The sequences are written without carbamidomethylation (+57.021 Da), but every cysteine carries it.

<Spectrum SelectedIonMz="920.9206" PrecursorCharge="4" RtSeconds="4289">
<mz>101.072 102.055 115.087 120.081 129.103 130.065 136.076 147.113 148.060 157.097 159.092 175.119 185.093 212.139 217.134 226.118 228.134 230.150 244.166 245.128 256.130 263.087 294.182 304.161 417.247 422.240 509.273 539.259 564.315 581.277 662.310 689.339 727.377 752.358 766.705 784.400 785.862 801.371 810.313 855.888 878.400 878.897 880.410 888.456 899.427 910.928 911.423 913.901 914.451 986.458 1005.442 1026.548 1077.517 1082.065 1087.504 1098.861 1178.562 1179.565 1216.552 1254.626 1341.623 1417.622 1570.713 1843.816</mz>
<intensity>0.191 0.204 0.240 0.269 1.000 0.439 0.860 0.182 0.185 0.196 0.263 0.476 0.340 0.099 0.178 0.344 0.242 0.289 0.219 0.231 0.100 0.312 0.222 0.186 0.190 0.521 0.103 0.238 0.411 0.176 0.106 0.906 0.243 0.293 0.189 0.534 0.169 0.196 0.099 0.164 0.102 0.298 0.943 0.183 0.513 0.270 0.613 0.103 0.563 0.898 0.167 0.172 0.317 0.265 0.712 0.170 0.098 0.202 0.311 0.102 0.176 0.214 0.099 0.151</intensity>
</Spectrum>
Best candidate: RPYTGNPQYTYNNWSPPVQSNETSN(+0.98)GYFLER (confidence 99%)
Modifications: deamidation on N25 | Formula: C164H230N44O54 | Calculated monoisotopic mass: 3679.6604 Da | Intensity explained: 62% | Protein: Ubiquitin carboxyl-terminal hydrolase 9X (USP9X, Q93008) | Species: Homo sapiens | Measured neutral mass: 3679.653 Da
Fragment ions:
101.07,immonium Q
102.06,immonium E
120.08,immonium F
136.08,immonium Y
157.10,internal SP-CO
159.09,immonium W
175.12,y1
185.09,internal SP
226.12,internal PQ
228.13,internal VQ
294.18,internal PPV
304.16,y2
417.25,y3
422.24,internal PPVQ
509.27,internal PPVQS
539.26,b9^2
564.32,y4
581.28,b10-NH3^2
662.31,b11-H2O^2
689.34,b6
727.38,y5
784.40,y6
878.40,b14^2
899.43,y7
910.93,y16-H2O^2
911.42,y16-NH3^2
914.45,b8
986.46,y8
1077.52,b9
1087.50,y9
1178.56,b10
1216.55,y10
1341.62,b11
1417.62,y12

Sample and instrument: Material from Homo sapiens was analysed. The sample was digested using trypsin. MS2 fragmentation method: HCD.